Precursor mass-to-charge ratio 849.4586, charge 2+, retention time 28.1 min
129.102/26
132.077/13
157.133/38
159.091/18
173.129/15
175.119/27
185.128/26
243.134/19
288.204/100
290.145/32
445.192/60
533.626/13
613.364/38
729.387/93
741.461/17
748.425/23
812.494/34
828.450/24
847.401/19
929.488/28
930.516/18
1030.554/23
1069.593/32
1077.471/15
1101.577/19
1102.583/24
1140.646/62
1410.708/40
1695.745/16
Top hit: SDIEIAQEAKPLDIR (confidence 0.99)
Modified residues: none | Chemical formula: C73H124N20O26 | Precursor mass error: +1.8 ppm | Bonds covered: 9 of 14 | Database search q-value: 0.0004 | Source protein: Formate--tetrahydrofolate ligase (fhs, A0A4P9C900) | Protein positions: 5-19 | Taxon: Eubacterium maltosivorans
Peak annotations:
* 288.204 = y2
* 1140.646 = y10
* 445.192 = b4
* 1410.708 = b13
* 157.133 = internal-IA-CO
* 613.364 = y5
* 812.494 = y7
* 1069.593 = y9
* 175.119 = y1
* 185.128 = internal-IA
* 748.425 = y13^2
* 243.134 = internal-IE
* 741.461 = y6

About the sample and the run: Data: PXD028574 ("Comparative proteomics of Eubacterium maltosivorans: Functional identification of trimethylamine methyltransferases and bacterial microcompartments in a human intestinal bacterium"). The sample under study is from Eubacterium maltosivorans. Sample conditions: material: cells; medium: basal medium with 2.5 g/L peptone and 2.5 g/L yeast extract; treatment: betaine; dose: 20 mM; time: late exponential phase. Protease used: trypsin. Mass spectrometer: Orbitrap Exploris 480. Fragmentation method: HCD.